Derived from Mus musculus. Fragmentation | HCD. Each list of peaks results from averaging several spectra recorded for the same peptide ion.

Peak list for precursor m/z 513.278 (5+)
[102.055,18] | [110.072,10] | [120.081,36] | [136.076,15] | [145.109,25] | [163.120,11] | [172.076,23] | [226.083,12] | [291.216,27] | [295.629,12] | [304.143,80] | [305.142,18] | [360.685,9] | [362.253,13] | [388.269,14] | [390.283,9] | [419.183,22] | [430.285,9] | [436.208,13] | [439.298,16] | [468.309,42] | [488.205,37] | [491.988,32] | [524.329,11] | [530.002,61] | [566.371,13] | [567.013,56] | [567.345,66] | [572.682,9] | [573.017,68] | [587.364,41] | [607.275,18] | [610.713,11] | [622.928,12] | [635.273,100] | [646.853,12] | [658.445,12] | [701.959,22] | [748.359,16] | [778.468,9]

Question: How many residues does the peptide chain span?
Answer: Length: 17 residues.

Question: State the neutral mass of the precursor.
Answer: In daltons, 2561.354, from (m/z − 1.00728) × 5.

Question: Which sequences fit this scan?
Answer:
1) [iTRAQ4plex]-C[Carbamidomethyl]NS[Phospho]FIENASALK[iTRAQ4plex]K[iTRAQ4plex]PQAK[iTRAQ4plex]	0.99

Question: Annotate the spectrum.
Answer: y(1) at 291.216, y(2) at 362.253, y(4) at 587.364, y(5)++ at 430.285, y(7)++ at 622.928, y(8)++ at 658.445, y(8)+++ at 439.298, y(9)++ at 701.959, y(9)+++ at 468.309, y(10)+++ at 491.988, y(11)+++ at 530.002, y(12)+++ at 573.017, y(13)+++ at 610.713, b(1) at 305.142, b(2) at 419.183, b(3)-H3PO4 at 488.205, b(4)-H3PO4 at 635.273, b(5)-H3PO4 at 748.359, imm. E at 102.055, imm. F at 120.081, cleaved tag at 145.109

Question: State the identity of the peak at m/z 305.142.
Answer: The ion observed at m/z 305.142 is b(1). It represents the first residue (C), charge 1+.

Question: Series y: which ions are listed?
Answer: y1, y2, y4, y5, y7, y8, y9, y10, y11, y12 and y13.

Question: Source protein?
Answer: Rho family-interacting cell polarization regulator 2 (Ripor2, Q80U16), residues 60 to 76.

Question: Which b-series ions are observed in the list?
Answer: b1 and b2.